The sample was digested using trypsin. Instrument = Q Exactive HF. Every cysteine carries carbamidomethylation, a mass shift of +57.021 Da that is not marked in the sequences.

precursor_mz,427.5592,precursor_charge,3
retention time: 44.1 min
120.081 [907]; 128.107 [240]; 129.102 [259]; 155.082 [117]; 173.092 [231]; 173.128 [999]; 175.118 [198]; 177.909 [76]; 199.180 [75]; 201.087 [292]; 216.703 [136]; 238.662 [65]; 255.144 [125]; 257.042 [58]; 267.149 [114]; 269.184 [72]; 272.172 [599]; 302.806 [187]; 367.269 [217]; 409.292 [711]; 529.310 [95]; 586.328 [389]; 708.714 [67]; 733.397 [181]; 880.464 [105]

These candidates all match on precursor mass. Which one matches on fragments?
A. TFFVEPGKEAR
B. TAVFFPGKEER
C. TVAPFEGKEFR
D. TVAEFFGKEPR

Answer: D
Matched b and y ion counts: 1 for A, 2 for B, 1 for C and 6 for D.

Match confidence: almost certain, 98%
Fragment ions: 120.081 [immonium F]; 173.092 [AE-CO internal]; 173.128 [a2]; 175.118 [y1]; 201.087 [AE internal]; 255.144 [y2-NH3]; 272.172 [y2]; 529.310 [y4]; 586.328 [y5]; 733.397 [y6]; 880.464 [b8]